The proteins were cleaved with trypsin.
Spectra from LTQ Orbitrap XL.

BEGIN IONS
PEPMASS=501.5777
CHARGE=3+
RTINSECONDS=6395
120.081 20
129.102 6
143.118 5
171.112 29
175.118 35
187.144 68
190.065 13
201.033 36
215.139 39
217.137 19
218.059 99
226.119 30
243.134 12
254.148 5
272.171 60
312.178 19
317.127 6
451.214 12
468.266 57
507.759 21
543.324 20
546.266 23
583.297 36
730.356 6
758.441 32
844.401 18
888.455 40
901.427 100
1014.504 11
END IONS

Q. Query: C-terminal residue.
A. Arginine, i.e. R.

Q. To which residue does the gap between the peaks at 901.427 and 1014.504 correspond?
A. Between the peaks lies a gap of 113.077, matching leucine or isoleucine (L/I), for which the residue mass is 113.084.

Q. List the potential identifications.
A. GC[+57.0215]VATIGNFDGVHR
How sure: 0.99
Next best: none close

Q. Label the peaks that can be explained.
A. 120.081 imm(F); 143.118 int. VA-CO; 171.112 int. VA; 175.118 y1; 187.144 int. TI-CO; 190.065 a2; 215.139 int. TI; 218.059 b2; 312.178 y2; 317.127 b3; 451.214 y8^2; 468.266 y4; 507.759 y9^2; 583.297 y5; 730.356 y6; 844.401 y7; 901.427 y8; 1014.504 y9

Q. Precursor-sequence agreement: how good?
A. That is an error of +1.1 ppm, since the calculated m/z is 501.5771.

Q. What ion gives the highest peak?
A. m/z 901.427 represents y8, namely the last 8 residues (GNFDGVHR), charge 1+.

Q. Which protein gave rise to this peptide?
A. Riboflavin biosynthesis protein (ribF, Q88Q93), residues 16 to 29.